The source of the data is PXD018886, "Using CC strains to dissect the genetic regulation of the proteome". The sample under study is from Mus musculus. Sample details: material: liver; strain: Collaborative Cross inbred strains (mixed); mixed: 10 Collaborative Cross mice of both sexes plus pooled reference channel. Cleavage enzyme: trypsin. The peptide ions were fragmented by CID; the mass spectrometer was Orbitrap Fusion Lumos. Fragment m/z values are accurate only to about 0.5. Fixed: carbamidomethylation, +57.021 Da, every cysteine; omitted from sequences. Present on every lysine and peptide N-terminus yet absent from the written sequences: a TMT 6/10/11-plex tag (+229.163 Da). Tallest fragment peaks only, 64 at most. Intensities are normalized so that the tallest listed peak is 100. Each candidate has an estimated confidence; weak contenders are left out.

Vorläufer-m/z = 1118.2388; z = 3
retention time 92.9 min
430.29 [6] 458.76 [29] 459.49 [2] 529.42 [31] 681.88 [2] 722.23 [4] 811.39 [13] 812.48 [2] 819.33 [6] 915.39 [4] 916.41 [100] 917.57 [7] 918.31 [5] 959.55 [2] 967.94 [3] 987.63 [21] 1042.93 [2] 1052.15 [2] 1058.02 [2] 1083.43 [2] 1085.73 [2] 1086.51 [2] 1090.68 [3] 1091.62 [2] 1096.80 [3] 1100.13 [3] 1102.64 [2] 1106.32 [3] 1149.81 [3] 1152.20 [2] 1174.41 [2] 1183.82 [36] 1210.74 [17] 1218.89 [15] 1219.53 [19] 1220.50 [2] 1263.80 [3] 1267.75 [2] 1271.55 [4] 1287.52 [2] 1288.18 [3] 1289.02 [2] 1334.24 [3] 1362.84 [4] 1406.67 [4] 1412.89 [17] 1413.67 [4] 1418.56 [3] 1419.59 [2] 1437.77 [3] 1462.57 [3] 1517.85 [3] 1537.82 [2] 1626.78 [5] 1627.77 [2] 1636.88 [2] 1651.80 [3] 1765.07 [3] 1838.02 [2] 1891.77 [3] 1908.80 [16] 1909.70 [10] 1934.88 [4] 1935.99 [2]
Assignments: 916.41 y6; 1183.82 b19^2; 529.42 b3; 458.76 y6^2; 987.63 y7 or y15-NH3^2; 1219.53 b20^2; 1412.89 y23^2; 811.39 b6; 917.57 y6 isotope; 430.29 b2; 819.33 y5; 722.23 y4; 1934.88 b16; 1271.55 y20^2; 1362.84 b11; 967.94 b16^2; 1517.85 y11; 1090.68 b18^2; 1418.56 y10; 1263.80 b10; 812.48 b6 isotope; 1287.52 y9; 1102.64 y17^2; 1267.75 b21^2; 1419.59 y10 isotope; 1636.88 b13; 1935.99 b16 isotope
Top candidate: SLVPGQPQLNVCNQAVMNWAPPGCEK (very high)
Modifications: only the fixed ones | Molecular formula: C140[13C]8H236N38[15N]2O42S3 | Calculated monoisotopic mass: 3351.6932 Da | Intensity explained: 69% | Backbone bonds with an ion: 15 of 25 | Protein: N-acetylgalactosamine-6-sulfatase (Galns, Q571E4) | Location: 476-501 | Observed mass: 3351.695 Da | Residues the ladder does not order: S1-L2, P4-Q6, P7-L9, C12-N13, Q14-A15, G23-K26